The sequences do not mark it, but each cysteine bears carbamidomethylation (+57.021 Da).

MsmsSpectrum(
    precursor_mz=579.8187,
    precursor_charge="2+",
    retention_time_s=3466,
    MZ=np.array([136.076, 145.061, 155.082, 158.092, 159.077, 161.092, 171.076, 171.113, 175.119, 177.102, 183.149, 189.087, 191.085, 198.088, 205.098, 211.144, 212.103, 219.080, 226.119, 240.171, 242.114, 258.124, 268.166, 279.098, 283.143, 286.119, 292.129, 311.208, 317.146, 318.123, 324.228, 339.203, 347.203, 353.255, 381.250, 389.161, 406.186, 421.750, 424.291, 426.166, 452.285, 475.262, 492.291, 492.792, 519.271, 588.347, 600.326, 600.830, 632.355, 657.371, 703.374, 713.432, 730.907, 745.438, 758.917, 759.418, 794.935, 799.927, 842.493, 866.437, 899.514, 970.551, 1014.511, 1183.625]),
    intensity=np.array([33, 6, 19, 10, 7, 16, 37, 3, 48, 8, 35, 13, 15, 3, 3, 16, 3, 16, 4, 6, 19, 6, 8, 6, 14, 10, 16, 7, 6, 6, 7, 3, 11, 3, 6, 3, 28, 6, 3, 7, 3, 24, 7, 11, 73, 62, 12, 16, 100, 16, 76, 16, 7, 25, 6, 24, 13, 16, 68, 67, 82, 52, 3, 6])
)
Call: TSAGPIIIACR
Assignment confidence: high, 99%
Not ruled out: none in contention
Error: +0.1 ppm
Share of listed intensity explained: 55%
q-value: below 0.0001
Protein match: Succinate--CoA ligase [ADP-forming] subunit beta, mitochondrial (KK1_006815, A0A151U4C2)
Residues: 152-162
Residues whose order the peaks leave open: T1-S2, A9-C10
Fragment matches:
y1 175.12
y3 406.19
y4 519.27
y5 632.36
y6 745.44
y7 842.49
y7^2 421.75
y8 899.51
y9 970.55
b2 189.09
b4 317.15
y1-17 158.09
y2-17 318.12
y3-17 389.16
b2-18 171.08
b3-18 242.11
a2 161.09
int GP 155.08
int SA 159.08
int PI-28 183.15
int PI 211.14
int AGP 226.12
int GPI 268.17
int PII 324.23
int AGPI 339.20
int GPII 381.25

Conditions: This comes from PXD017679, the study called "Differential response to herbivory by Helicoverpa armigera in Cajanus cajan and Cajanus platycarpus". Biological source: Cajanus cajan. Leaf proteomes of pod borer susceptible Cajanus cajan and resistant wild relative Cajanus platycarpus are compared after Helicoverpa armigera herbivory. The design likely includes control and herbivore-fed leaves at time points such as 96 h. Conditions of this sample: material: leaf. Digestion of the proteins employed trypsin. Mass spectrometer: Q Exactive HF.